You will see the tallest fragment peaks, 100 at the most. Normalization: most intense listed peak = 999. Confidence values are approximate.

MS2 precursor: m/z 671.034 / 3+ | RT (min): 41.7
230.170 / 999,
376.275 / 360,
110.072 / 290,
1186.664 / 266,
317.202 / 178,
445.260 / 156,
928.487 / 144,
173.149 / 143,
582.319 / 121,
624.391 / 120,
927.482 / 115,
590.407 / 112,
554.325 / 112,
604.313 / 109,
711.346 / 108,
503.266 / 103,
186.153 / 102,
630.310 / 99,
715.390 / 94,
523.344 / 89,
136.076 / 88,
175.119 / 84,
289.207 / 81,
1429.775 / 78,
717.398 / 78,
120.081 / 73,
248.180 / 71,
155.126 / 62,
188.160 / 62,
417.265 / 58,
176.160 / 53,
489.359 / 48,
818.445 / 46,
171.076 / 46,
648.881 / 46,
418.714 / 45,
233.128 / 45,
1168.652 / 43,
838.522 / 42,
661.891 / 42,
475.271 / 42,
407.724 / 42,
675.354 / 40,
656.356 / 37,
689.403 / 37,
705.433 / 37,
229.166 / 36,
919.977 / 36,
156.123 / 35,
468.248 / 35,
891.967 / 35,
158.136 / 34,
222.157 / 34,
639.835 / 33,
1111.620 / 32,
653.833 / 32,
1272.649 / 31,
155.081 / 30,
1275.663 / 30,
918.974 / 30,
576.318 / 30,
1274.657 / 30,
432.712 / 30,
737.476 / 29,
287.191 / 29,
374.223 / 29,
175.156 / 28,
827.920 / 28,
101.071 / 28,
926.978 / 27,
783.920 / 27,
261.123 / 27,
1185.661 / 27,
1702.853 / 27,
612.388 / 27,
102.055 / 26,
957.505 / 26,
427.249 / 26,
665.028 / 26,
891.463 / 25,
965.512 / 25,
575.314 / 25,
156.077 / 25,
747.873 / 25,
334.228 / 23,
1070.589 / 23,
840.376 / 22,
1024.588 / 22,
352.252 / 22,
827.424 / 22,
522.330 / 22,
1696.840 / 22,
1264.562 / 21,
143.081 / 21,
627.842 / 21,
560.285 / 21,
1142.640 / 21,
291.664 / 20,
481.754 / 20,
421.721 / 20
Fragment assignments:
230.170: whole tag
376.275: y1
110.072: immonium H
317.202: b1
445.260: b2
582.319: b3
590.407: y3
554.325: a3
711.346: b10++
715.390: y10++
136.076: immonium Y
289.207: a1
1429.775: y10
417.265: a2
489.359: y2
705.433: y4
653.833: b9++
287.191: y3-NH3++
101.071: immonium Q
783.920: y11++
957.505: y6
427.249: b2-H2O
665.028: p-H2O+++
1070.589: y7
291.664: b3++
421.721: b5++
Candidates:
#1 (+229.16)-SQHPYVLTEDTLK(+229.16) plus a sodium ion in place of a proton (+21.982 Da), site not determined, 90%
Source protein: Collagen alpha-3(VI) chain (COL6A3, P12111)
Protein positions: 1919-1931
Taxon: Homo sapiens
Neutral mass: 2010.080 Da

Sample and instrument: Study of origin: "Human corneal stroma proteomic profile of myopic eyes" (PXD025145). The material is from Homo sapiens. Experimental condition: run type: fraction series; material: corneal stroma tissue (surgical lenticule); clinical group: myopia; tmt channels: low myopia (3 pools) and high myopia (3 pools); fraction: fraction 8. The protease here was trypsin. MS/MS on Q Exactive, fragmentation by HCD.